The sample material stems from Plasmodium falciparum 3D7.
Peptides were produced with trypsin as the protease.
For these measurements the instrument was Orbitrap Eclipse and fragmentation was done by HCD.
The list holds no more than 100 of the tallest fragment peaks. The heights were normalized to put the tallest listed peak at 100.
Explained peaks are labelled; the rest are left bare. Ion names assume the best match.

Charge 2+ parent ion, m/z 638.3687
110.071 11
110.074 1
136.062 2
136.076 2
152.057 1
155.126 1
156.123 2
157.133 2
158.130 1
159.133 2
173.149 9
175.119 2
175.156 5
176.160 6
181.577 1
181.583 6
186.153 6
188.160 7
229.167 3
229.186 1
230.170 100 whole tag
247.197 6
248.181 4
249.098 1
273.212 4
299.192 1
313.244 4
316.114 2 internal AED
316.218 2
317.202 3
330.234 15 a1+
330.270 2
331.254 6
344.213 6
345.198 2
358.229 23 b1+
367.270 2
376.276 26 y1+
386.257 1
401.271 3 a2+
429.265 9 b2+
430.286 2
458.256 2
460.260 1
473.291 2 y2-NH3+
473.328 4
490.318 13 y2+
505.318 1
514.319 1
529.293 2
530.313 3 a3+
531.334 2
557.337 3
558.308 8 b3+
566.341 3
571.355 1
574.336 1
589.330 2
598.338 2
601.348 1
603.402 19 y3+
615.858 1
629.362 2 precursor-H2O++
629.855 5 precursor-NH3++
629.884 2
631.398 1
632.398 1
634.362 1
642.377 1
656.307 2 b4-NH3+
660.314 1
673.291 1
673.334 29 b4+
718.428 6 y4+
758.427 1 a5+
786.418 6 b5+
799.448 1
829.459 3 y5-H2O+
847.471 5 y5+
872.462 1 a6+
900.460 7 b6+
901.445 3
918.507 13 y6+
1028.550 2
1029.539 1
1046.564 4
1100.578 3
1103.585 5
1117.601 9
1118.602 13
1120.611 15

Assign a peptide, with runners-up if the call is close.
[+229.1629]-QAEDLNK[+229.1629]
Posterior probability: 0.99

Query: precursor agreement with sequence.
Computed m/z 638.3691, giving -0.6 ppm error.

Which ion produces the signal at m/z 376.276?
At m/z 376.276 the ion is y1+, which denotes the last residue (K), charge 1+.

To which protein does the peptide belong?
Adenylate kinase 1 (AK1, Q8IJV6), residues 120 to 126.

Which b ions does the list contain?
b1, b2, b3, b4, b5 and b6.